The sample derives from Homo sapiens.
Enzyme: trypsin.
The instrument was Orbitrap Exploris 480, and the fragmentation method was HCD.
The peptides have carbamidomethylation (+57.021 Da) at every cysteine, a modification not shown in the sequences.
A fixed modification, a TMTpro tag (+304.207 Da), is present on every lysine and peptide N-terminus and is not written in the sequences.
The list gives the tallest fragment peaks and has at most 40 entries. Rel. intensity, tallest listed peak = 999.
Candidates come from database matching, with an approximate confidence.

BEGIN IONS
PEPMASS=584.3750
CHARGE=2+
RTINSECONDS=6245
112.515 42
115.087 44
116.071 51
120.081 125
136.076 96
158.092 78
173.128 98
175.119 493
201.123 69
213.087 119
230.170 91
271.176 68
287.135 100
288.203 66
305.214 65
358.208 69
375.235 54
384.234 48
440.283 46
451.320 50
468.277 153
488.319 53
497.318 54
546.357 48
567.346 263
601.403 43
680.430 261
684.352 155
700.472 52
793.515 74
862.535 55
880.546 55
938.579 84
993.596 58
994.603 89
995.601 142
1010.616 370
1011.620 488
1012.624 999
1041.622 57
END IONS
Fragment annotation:
  175.119 y1
  288.203 y2
  375.235 y3
  488.319 y4
  601.403 y5
  700.472 y6
  468.277 b1
  567.346 b2
  680.430 b3
  793.515 b4
  880.546 b5
  158.092 y1-NH3
  271.176 y2-NH3
  358.208 y3-NH3
  862.535 b5-H2O
  440.283 a1
  136.076 immonium Y
  305.214 cleaved tag
Best match: YVLLSIR [99%]
Calculated monoisotopic mass: 1166.7348 Da
Matched intensity: 38%
Backbone bonds with an ion: 6 of 6
Protein: Prolyl endopeptidase (PREP, P48147)
Protein positions: 246-252
Taxon: Homo sapiens
Precursor neutral mass: 1166.735 Da